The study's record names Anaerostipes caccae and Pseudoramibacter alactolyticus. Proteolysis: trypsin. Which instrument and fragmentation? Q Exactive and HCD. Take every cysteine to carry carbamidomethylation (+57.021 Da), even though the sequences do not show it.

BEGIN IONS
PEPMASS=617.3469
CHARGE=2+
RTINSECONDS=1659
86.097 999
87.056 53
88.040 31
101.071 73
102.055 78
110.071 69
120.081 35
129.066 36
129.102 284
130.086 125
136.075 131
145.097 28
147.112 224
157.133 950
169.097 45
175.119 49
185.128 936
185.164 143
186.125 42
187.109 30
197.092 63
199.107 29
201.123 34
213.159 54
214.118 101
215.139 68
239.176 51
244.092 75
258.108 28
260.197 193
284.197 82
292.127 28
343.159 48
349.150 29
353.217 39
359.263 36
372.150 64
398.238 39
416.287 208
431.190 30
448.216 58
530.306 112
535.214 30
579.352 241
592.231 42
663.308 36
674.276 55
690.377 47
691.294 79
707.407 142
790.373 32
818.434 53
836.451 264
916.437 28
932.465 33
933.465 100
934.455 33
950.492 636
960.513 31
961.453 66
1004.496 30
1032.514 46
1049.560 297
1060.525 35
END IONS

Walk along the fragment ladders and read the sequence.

From precursor m/z 617.3469 and charge 2+, the neutral mass comes to 1232.679 Da.

y series from the C-terminal end, starting value H2O + H+ (19.018):
y1 147.112: +128.094 = K
y2 260.197: +113.085 = L/I
y3 359.263: +99.066 = V
y4 416.287: +57.024 = G
y5 579.352: +163.065 = Y
y6 707.407: +128.055 = Q
y7 836.451: +129.044 = E
y8 950.492: +114.041 = N
y9 1049.560: +99.068 = V
From the final y ion to the full peptide (MH+): 184.13 = tentatively A + L/I, order unknown

b series | from N-terminus | start H+ (1.007):
b2 185.128: +184.121 = tentatively A + L/I, order unknown
b3 284.197: +99.069 = V
b4 398.238: +114.041 = N

Reading, N- to C-terminus: {184.121}VNEQYGVLK (unresolved stretches are given as masses). L is written for L/I.

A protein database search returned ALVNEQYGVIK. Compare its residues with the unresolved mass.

184.121 = AL (calculated 184.121)
Its calculated mass is 1232.676 Da, and the precursor gives 1232.679.

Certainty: 99%
Fragment annotation:
ion	m/z
immonium L/I	86.097
immonium N	87.056
immonium Q	101.071
immonium E	102.055
y1-H2O	129.102
y1-NH3	130.086
immonium Y	136.075
y1	147.112
a2	157.133
b2	185.128
LV-CO internal	185.164
VN-CO internal	186.125
LV internal	213.159
VN internal	214.118
NE internal	244.092
EQ internal	258.108
y2	260.197
b3	284.197
QY internal	292.127
VNE internal	343.159
QYG internal	349.150
y3	359.263
NEQ internal	372.150
b4	398.238
y4	416.287
QYGV internal	448.216
NEQY internal	535.214
y5	579.352
y6-NH3	690.377
y6	707.407
y7-H2O	818.434
y7	836.451
y8-NH3	933.465
y8	950.492
y9	1049.560